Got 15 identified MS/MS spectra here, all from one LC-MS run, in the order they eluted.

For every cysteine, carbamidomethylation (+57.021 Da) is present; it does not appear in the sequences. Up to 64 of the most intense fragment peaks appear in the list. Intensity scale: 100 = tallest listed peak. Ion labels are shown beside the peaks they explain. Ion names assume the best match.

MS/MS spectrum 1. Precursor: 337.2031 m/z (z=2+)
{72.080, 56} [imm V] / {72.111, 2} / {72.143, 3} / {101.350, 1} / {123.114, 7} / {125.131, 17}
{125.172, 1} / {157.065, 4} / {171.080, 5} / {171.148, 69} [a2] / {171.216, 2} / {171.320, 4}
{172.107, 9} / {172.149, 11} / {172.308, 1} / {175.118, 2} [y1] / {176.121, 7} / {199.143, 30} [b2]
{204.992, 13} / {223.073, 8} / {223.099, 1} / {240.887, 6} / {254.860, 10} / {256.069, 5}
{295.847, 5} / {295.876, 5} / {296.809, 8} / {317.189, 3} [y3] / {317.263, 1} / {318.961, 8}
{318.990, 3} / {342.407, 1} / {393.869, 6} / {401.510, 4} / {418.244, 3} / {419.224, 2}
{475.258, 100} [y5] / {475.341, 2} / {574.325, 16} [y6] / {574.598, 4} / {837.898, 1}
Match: VVGTAAR (prob. 99%)
Monoisotopic mass: 672.3919 Da
Share of listed intensity explained: 62%
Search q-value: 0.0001
Taxon: Haloferax mediterranei
Observed mass: 672.392 Da

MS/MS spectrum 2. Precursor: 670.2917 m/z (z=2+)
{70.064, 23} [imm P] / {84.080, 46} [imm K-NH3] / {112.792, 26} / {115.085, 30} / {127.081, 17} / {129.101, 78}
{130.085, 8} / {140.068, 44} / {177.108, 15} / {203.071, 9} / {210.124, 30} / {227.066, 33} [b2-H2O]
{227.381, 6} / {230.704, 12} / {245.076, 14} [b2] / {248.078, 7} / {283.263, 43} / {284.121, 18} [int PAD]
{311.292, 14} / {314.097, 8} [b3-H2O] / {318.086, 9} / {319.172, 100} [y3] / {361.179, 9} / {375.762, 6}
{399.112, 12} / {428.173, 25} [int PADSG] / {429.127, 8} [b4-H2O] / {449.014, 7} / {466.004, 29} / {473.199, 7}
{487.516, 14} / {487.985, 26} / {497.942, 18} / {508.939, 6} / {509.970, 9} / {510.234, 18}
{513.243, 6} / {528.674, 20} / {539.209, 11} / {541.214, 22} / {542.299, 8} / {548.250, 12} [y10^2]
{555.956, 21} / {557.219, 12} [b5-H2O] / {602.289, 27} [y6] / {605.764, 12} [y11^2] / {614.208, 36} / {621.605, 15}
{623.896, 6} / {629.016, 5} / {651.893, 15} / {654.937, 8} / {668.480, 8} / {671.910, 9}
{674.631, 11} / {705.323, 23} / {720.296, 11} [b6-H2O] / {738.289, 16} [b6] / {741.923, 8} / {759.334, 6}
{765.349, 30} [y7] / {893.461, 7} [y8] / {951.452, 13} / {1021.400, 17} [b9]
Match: (ac)-SDSDKYPADSGR (prob. 99%)
Monoisotopic mass: 1338.5688 Da
Share of listed intensity explained: 36%
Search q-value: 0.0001
Taxon: Haloferax mediterranei
Observed mass: 1338.569 Da

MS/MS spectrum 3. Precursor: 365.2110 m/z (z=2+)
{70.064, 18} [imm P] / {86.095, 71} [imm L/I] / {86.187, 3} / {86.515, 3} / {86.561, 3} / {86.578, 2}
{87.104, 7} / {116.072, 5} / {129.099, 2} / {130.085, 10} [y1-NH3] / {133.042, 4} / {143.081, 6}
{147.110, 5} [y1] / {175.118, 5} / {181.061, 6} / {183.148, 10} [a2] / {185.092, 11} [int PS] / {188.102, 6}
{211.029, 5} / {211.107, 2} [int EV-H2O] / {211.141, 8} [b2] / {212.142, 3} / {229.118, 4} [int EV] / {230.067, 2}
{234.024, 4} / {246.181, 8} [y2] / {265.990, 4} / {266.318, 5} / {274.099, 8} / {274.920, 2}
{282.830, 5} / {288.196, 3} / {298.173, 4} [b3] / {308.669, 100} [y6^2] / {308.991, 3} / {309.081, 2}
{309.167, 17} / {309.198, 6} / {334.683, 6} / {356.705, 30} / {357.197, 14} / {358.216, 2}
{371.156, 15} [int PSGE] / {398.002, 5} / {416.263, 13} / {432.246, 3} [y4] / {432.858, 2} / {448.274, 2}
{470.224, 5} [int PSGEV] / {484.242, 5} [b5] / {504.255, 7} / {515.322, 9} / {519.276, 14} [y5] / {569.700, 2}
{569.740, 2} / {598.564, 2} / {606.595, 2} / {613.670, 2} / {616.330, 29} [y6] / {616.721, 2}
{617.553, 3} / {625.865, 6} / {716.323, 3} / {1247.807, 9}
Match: LPSGEVK (prob. 98%)
Monoisotopic mass: 728.4069 Da
Share of listed intensity explained: 57%
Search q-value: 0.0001
Taxon: Haloferax mediterranei
Observed mass: 728.407 Da

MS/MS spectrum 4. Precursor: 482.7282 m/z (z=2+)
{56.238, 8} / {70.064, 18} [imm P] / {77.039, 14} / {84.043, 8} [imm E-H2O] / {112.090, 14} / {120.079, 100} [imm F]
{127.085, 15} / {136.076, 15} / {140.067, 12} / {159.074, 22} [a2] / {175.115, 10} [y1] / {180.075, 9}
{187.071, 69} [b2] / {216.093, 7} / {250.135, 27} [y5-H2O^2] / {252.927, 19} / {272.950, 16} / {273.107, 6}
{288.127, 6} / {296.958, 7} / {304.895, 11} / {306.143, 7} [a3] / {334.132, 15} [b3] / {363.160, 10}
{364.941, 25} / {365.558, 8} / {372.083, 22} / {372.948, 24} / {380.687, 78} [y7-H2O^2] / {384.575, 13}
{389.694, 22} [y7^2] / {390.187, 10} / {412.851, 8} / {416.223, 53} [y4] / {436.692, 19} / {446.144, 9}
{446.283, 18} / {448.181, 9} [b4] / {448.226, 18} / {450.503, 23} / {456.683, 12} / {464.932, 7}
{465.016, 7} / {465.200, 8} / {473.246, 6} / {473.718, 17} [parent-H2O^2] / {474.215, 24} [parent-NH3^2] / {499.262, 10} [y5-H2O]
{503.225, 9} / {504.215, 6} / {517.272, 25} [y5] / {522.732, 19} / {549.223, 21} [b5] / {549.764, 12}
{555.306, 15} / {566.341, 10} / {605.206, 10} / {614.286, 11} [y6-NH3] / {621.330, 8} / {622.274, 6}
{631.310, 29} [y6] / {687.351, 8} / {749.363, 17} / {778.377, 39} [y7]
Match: GEFNTPSGR (prob. 99%)
Monoisotopic mass: 963.4410 Da
Share of listed intensity explained: 54%
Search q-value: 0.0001
Observed mass: 963.442 Da

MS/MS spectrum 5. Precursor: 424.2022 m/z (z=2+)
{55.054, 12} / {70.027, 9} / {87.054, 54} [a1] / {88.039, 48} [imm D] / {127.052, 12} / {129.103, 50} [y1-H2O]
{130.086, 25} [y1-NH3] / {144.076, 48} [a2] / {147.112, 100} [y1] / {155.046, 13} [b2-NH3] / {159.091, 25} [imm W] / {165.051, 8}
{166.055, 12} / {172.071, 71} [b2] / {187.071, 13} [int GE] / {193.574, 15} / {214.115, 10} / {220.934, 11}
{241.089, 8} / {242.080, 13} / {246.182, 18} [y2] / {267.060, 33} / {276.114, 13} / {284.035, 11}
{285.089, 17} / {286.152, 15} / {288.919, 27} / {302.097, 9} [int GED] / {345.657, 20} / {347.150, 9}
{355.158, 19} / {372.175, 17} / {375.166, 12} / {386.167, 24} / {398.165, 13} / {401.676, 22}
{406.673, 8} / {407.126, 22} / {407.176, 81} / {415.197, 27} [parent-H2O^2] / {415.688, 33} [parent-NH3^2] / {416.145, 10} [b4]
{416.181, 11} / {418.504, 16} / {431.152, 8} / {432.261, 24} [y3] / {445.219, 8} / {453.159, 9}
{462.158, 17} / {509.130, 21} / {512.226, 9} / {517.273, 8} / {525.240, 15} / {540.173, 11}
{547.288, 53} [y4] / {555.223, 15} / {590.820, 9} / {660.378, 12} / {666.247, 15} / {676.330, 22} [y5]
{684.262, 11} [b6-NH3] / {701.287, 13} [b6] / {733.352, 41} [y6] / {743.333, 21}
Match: NGEDWVK (prob. 99%)
Monoisotopic mass: 846.3872 Da
Share of listed intensity explained: 51%
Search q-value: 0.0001
Taxon: Haloferax mediterranei
Observed mass: 846.390 Da

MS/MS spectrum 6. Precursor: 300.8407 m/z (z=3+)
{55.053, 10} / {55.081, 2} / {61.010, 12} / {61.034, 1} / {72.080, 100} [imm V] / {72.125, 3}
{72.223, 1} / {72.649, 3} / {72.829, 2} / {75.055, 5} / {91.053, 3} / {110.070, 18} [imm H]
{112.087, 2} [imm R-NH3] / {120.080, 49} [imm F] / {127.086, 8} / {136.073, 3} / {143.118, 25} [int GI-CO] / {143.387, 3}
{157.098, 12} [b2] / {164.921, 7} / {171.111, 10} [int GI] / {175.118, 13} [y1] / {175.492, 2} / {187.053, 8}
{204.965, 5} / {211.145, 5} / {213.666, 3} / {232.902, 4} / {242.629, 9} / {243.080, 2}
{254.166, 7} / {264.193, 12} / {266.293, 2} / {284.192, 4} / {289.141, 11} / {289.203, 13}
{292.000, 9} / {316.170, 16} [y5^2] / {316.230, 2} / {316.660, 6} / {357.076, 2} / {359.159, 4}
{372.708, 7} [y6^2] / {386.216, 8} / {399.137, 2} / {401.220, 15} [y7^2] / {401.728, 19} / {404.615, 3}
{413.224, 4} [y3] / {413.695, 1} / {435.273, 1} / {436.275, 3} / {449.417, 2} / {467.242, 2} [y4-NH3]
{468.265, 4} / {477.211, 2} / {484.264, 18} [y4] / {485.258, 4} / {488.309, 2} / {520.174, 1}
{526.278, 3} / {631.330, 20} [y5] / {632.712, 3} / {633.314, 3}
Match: VGIFAHTR (prob. 99%)
Monoisotopic mass: 899.4977 Da
Share of listed intensity explained: 57%
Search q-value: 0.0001
Taxon: Haloferax mediterranei
Observed mass: 899.500 Da

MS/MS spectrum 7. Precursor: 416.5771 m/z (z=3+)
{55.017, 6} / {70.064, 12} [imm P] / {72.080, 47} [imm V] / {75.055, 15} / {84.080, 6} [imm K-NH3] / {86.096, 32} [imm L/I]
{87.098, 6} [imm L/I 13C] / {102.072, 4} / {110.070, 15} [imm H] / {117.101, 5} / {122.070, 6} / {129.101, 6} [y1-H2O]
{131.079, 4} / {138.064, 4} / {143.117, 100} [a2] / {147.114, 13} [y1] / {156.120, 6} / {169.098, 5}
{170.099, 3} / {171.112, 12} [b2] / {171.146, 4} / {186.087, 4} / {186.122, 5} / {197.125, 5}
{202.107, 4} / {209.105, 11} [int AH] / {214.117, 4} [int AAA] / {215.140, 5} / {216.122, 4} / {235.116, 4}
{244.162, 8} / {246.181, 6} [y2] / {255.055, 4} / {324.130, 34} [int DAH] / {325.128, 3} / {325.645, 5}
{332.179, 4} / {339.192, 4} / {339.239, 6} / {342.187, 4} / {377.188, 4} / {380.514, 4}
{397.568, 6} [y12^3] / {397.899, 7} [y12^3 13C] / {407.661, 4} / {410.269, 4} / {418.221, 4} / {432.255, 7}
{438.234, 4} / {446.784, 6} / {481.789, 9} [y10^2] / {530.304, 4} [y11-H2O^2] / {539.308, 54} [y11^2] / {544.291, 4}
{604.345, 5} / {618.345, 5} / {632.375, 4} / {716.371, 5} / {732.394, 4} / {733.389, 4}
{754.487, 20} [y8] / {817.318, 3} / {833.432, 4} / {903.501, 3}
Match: GIDAHPVVAAAVK (prob. 90%)
Monoisotopic mass: 1246.7034 Da
Share of listed intensity explained: 66%
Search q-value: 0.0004
Taxon: Haloferax mediterranei
Observed mass: 1246.709 Da

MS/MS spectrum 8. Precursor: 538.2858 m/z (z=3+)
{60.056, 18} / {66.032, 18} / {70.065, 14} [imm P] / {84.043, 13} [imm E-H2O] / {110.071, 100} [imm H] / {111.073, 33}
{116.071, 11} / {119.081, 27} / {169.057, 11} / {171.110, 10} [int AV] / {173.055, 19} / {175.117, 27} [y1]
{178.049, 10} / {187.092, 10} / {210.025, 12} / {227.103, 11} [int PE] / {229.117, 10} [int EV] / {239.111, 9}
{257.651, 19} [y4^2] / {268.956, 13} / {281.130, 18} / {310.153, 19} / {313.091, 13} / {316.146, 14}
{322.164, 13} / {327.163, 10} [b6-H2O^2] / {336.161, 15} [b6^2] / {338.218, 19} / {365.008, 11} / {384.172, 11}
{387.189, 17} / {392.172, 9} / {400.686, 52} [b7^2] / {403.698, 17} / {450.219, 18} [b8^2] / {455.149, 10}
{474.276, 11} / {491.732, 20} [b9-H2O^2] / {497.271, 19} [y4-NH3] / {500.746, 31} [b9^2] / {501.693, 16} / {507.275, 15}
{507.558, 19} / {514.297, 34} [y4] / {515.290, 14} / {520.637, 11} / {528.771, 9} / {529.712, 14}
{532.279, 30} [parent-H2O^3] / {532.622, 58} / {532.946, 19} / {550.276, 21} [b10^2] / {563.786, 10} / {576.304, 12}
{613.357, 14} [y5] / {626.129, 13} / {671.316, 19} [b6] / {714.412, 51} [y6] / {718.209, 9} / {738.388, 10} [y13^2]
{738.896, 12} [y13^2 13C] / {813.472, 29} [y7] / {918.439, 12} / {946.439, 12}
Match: HPEAVHEVTVPIER (prob. 99%)
Monoisotopic mass: 1611.8369 Da
Share of listed intensity explained: 49%
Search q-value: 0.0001
Taxon: Haloferax mediterranei
Observed mass: 1611.836 Da

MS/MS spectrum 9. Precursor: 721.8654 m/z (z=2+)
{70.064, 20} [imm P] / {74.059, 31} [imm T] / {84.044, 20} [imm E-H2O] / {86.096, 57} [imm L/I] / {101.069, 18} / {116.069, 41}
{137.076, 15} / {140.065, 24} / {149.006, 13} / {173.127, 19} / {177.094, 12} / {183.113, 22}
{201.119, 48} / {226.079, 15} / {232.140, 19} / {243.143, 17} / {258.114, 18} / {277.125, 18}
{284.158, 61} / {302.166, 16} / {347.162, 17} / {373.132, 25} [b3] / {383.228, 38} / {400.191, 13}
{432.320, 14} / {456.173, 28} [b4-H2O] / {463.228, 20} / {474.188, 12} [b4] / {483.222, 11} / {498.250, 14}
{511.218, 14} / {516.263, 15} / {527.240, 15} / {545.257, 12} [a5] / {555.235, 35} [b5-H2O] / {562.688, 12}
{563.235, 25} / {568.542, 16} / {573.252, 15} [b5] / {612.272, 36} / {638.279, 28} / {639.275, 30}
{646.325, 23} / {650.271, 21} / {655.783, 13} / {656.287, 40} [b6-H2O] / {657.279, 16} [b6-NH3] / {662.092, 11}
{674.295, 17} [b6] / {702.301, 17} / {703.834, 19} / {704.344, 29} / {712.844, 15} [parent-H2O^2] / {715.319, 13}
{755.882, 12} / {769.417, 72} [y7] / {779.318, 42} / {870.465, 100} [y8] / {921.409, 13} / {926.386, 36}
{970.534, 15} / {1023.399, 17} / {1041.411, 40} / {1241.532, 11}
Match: EENTVTPPSLEAR (prob. 90%)
Monoisotopic mass: 1441.7049 Da
Share of listed intensity explained: 33%
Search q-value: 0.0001
Taxon: Haloferax mediterranei
Observed mass: 1441.716 Da
Apparently also in the isolation window: ISTVDFESTDDGR (2+), giving y2 (232.140); b5 (516.263); y6 (650.271); y7 (779.318); y8 (926.386); y9 (1041.411)

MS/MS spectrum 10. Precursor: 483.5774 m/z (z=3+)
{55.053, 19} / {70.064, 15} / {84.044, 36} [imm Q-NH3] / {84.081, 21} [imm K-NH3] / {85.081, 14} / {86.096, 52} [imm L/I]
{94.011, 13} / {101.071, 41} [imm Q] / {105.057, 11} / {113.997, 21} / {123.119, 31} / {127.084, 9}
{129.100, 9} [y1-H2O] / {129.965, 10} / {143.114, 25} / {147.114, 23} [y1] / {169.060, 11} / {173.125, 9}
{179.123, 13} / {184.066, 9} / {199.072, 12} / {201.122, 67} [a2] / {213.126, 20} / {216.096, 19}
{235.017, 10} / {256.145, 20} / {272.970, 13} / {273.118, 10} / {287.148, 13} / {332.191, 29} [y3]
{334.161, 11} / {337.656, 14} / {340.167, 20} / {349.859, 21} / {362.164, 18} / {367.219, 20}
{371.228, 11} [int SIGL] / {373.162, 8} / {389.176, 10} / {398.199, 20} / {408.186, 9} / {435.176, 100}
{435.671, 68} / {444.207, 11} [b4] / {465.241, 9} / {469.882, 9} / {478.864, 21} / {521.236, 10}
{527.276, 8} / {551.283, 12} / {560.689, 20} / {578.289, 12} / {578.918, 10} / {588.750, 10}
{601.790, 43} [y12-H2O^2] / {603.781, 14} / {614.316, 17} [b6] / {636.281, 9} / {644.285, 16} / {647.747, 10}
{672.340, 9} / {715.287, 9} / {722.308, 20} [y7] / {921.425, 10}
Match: DIQSIGLSDGMGQK (prob. 90%)
Monoisotopic mass: 1447.6977 Da
Share of listed intensity explained: 31%
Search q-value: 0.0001
Taxon: Haloferax mediterranei
Observed mass: 1447.710 Da

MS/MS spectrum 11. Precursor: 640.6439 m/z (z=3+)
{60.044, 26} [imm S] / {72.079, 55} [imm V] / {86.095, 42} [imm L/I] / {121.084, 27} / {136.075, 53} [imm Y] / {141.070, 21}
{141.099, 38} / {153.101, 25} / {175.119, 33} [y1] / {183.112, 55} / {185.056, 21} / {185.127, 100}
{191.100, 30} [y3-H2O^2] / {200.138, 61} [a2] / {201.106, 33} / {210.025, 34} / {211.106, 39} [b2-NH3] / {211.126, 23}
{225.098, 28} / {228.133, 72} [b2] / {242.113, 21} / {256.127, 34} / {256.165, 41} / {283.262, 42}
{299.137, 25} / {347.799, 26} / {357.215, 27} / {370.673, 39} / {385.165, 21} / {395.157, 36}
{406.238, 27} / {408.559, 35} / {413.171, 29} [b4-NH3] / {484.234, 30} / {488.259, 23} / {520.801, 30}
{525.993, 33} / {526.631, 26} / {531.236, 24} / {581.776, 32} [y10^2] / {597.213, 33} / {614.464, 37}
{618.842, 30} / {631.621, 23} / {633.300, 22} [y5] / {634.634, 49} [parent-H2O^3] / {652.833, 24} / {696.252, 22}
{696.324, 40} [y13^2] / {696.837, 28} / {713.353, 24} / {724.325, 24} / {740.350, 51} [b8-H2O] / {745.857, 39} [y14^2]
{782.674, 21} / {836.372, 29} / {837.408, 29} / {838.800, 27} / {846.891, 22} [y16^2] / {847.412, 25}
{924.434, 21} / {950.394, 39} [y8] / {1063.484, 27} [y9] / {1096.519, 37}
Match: QVDSVSAAVLDSDAYSHR (prob. 90%)
Monoisotopic mass: 1918.9021 Da
Share of listed intensity explained: 36%
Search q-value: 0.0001
Taxon: Haloferax mediterranei
Observed mass: 1918.910 Da

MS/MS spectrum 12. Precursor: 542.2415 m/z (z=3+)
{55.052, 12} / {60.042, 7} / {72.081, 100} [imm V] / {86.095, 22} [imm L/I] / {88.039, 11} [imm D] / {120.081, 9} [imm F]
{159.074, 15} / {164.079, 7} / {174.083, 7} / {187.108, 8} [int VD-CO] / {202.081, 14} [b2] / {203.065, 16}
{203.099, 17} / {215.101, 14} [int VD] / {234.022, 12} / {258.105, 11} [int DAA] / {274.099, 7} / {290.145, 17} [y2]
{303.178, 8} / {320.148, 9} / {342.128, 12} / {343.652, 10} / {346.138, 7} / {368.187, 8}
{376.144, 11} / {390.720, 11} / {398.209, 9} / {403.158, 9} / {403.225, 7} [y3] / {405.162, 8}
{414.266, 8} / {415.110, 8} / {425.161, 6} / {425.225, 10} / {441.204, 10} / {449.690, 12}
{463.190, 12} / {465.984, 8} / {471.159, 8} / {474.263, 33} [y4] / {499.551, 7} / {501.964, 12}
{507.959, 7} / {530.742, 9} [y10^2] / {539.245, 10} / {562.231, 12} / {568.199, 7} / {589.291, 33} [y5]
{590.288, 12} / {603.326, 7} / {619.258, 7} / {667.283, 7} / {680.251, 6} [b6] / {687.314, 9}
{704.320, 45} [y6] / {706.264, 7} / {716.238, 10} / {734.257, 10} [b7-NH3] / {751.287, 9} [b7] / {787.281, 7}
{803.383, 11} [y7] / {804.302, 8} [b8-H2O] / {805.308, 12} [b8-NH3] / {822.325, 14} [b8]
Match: SNESFDAAVDDAIDR (prob. 99%)
Monoisotopic mass: 1623.7013 Da
Share of listed intensity explained: 50%
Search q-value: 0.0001
Taxon: Haloferax mediterranei
Observed mass: 1623.703 Da

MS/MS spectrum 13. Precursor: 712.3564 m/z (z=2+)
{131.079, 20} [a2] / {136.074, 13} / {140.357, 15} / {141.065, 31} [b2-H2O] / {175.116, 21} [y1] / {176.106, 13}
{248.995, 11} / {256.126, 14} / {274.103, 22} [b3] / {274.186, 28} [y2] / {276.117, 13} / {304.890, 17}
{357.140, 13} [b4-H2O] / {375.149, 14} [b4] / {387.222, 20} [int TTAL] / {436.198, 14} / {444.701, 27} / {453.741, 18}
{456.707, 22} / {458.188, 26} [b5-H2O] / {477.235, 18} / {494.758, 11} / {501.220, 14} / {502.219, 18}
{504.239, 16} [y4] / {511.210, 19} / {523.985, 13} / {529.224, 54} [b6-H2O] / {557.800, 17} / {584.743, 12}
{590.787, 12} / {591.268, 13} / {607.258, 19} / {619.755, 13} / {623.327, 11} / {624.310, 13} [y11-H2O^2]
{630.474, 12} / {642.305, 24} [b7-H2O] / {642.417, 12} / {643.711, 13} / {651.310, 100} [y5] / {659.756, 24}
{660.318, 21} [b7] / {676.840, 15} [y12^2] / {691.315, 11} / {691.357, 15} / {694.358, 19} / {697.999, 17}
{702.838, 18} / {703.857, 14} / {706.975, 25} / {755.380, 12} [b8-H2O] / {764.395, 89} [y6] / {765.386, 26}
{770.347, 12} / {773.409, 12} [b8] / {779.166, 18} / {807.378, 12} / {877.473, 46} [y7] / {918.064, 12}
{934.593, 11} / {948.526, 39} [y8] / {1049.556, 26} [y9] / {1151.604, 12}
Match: ASDTTALIFDDVR (prob. 99%)
Monoisotopic mass: 1422.6991 Da
Share of listed intensity explained: 50%
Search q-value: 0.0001
Taxon: Haloferax mediterranei
Observed mass: 1422.698 Da

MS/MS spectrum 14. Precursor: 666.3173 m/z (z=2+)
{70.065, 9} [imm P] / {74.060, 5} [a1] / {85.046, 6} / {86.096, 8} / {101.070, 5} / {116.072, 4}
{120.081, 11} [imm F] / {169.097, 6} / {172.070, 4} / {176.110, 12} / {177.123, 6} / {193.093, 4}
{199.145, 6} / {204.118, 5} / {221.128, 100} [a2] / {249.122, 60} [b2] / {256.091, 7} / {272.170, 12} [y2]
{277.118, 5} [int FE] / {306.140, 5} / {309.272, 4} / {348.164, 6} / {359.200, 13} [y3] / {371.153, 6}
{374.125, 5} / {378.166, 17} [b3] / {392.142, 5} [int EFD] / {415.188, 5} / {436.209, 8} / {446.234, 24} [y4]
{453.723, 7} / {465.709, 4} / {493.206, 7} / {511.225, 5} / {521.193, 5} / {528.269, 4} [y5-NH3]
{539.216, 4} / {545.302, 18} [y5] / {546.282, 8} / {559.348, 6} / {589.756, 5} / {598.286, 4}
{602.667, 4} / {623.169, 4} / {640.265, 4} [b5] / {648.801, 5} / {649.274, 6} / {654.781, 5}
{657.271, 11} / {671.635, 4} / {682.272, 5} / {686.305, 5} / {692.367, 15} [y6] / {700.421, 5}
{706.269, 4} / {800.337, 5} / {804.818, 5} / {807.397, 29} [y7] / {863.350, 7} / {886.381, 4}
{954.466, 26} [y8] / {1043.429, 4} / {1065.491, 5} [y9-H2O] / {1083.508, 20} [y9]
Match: TFEFDFVSSPR (prob. 99%)
Monoisotopic mass: 1330.6194 Da
Share of listed intensity explained: 60%
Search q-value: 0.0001
Observed mass: 1330.620 Da

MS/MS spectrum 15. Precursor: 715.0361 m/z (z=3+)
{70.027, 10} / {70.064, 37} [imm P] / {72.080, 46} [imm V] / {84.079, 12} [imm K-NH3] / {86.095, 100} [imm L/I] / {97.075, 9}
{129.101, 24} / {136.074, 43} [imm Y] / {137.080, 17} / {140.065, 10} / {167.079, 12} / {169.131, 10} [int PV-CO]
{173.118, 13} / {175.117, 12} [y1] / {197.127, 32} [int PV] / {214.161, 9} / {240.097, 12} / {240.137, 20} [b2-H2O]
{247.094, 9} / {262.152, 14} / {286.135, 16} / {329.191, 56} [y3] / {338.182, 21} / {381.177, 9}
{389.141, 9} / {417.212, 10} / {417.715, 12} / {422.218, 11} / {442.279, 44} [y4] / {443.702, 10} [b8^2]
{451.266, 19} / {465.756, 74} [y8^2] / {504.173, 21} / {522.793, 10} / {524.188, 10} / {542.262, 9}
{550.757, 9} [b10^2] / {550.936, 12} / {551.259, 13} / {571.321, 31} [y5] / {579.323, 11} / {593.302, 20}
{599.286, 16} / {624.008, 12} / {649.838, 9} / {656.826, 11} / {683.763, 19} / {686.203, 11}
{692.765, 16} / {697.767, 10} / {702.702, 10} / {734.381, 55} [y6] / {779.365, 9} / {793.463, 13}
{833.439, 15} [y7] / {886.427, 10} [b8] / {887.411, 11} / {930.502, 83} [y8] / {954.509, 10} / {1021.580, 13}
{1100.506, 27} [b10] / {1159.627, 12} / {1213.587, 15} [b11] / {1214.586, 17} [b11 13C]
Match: EKEALEDAVDLPVYELPGR (prob. 99%)
Monoisotopic mass: 2142.0845 Da
Share of listed intensity explained: 58%
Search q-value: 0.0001
Taxon: Haloferax mediterranei
Observed mass: 2142.086 Da

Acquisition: The specimen is from Haloferax mediterranei ATCC 33500. The sample: strain: R-4 (ATCC 33500); material: membrane fraction (detergent micelles); genotype: wild type; treatment: anaerobic with 50 mM nitrate (denitrifying); time: 6 days anaerobic incubation; medium: 20% salt water with 0.5% yeast extract; extract: Triton X-100 solubilised membrane proteins; method: reversed-phase peptide LC, positive ESI QTOF, Auto MS/MS. Proteins were cut into peptides with trypsin. Fragmentation technique: CID.